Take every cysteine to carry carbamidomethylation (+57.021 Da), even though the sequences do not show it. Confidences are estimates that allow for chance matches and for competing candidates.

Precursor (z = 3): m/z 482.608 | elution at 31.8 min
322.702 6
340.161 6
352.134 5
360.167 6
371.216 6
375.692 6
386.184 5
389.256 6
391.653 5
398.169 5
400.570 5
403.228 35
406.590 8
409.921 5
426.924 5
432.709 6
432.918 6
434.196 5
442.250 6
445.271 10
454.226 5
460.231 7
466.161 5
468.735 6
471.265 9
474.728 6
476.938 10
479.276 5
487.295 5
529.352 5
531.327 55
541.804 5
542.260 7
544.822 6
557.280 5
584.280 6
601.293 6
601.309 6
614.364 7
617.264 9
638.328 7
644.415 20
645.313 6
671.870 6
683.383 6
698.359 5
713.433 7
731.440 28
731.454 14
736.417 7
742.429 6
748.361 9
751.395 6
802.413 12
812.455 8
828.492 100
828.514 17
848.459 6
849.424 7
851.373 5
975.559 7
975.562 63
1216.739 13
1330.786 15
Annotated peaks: 403.23 [y3], 531.33 [y4], 644.42 [y5], 731.44 [y6], 828.49 [y7], 975.56 [y8], 544.82 [y9^2+], 1216.74 [y10], 1330.79 [y11], 471.27 [b4], 802.41 [b7], 713.43 [y6-18], 479.28 [y8-18^2+], 340.16 [b3-18], 454.23 [b4-17], 601.29 [b5-17], 698.36 [b6-17], 476.94 [precursor-17^3+], 389.26 [internal KIF]
Call: DNKIFPSIKEVR
Confidence: high
Not ruled out: none close
Chemical formula: C65H108N18O19 | Explained intensity: 58% | Bond coverage: 9 of 11 | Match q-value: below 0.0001

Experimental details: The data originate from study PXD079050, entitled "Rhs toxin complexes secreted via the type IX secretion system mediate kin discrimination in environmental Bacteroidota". Species sampled: Chryseobacterium nematophagum. Sample conditions: material: culture supernatant (secreted proteins); genotype: wild type; time: overnight culture; extract: TCA precipitation. Cleaved with trypsin. Spectra were acquired on timsTOF HT.